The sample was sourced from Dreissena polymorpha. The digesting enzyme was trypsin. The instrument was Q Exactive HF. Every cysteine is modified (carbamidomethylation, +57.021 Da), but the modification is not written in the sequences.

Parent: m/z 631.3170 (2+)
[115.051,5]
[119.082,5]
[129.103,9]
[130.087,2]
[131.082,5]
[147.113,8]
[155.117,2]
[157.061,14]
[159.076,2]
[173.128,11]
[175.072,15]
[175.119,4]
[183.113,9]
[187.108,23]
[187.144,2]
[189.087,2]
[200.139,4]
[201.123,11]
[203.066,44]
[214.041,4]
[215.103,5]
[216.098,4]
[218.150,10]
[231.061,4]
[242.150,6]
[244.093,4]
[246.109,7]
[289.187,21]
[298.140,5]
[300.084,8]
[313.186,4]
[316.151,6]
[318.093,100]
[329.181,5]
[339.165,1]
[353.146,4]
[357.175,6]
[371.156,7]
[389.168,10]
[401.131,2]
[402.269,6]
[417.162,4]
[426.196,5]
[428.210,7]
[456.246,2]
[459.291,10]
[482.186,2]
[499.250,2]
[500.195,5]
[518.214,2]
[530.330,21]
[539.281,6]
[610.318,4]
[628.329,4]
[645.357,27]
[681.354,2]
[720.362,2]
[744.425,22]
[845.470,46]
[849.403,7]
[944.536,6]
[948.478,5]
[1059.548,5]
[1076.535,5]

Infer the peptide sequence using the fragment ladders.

The precursor sits at m/z 631.3170 with charge 2+, so the neutral mass is 1260.619 Da.

For the y series, read from the C-terminus and start from water plus a proton (19.018):
y1 147.113: +128.095 = K
y2 218.150: +71.037 = A
y3 289.187: +71.037 = A
y4 402.269: +113.082 = L/I
y5 459.291: +57.022 = G
y6 530.330: +71.039 = A
y7 645.357: +115.027 = D
y8 744.425: +99.068 = V
y9 845.470: +101.045 = T
y10 944.536: +99.066 = V
Spacing between the final y ion and MH+: 317.09 = unidentified residues

b ions in order from the N-terminus, measured from a proton (1.007):
b2 203.066: +202.059 = a gap that could be A + M, or D + S
b3 318.093: +115.027 = D
b4 417.162: +99.069 = V
b5 518.214: +101.052 = T

Together the steps give (202.059 Da)DVTVDAGLAAK, with each open stretch written as its mass. Leu and Ile weigh the same, so both are written L.

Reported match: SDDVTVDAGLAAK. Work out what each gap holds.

202.059: SD, 202.059 by calculation
The peptide's calculated mass is 1260.620 Da.

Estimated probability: 99%
Marked peaks:
y_1+: 147.113
y_2+: 218.150
y_3+: 289.187
y_4+: 402.269
y_5+: 459.291
y_6+: 530.330
y_7+: 645.357
y_8+: 744.425
y_9+: 845.470
y_10+: 944.536
b_2+: 203.066
b_3+: 318.093
b_4+: 417.162
b_5+: 518.214
y_1-H2O+: 129.103
y_1-NH3+: 130.087
y_2-H2O+: 200.139
y_2-NH3+: 201.123
y_7-NH3+: 628.329
b_3-H2O+: 300.084
b_5-H2O+: 500.195
a_2+: 175.072
a_4+: 389.168
int DV-CO: 187.108
int DV: 215.103
int DD: 231.061
int AGL: 242.150
int DAG: 244.093
int DVT-H2O: 298.140
int AGLA: 313.186
int DVT: 316.151
int DAGL: 357.175
Probable co-eluting peptide: LSATITNIQVESSENKR, charge 3, m/z 630.67; its peaks: y_1+ 175.119, y_6+ 720.362, y_7+ 849.403, y_8+ 948.478, y_9+ 1076.535